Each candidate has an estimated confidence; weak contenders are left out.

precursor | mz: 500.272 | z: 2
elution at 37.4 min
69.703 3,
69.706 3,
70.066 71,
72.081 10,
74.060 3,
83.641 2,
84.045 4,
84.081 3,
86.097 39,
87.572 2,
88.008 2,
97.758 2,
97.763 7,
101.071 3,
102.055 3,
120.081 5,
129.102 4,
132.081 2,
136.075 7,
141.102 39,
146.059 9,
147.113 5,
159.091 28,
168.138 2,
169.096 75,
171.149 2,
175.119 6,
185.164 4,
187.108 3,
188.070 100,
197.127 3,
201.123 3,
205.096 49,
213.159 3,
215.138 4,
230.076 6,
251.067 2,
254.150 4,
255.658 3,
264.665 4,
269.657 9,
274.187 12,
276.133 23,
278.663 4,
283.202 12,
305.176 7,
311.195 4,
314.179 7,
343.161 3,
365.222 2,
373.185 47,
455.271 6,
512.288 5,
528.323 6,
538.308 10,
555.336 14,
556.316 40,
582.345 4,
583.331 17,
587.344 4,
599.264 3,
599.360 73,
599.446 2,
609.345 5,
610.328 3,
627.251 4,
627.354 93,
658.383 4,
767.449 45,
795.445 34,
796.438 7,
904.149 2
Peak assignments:
| m/z | ion |
|---|---|
| 205.10 | y1 +W |
| 276.13 | y2 +A |
| 373.19 | y3 +P |
| 455.27 | b4 |
| 556.32 | b5 +T |
| 278.66 | b5 2+ |
| 627.35 | b6 +A |
| 314.18 | b6 2+ |
| 795.45 | b8 +PA |
| 538.31 | b5-H2O |
| 269.66 | b5-H2O 2+ |
| 609.35 | b6-H2O |
| 610.33 | b6-NH3 |
| 305.18 | b6-H2O 2+ |
| 528.32 | a5 |
| 599.36 | a6 |
| 767.45 | a8 |
| 141.10 | internal AP-CO |
| 169.10 | internal AP |
| 70.07 | immonium P |
| 74.06 | immonium T |
| 86.10 | immonium L/I |
| 159.09 | immonium W |
Leading candidate: RLANTAPAW (near certain, 99%)
Mods: none
Chemical formula: C45H70N14O12
Monoisotopic mass: 998.5298 Da
Explained intensity: 69%
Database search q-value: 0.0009
Precursor neutral mass: 998.529 Da
Residues the ladder does not order: R1-N4

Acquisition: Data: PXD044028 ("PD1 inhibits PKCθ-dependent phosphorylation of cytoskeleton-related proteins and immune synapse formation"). Sample from Homo sapiens. The study asks which intracellular pathways PD1 engagement targets in primary human T cells, using phosphoproteomics and PKCθ co-immunoprecipitation. These runs are PKCθ immunoprecipitates from CD4 T cells triggered with TCR-stimulatory beads carrying PDL1 (PD1 triggering) or a control protein (TACI). The digest was prepared with trypsin.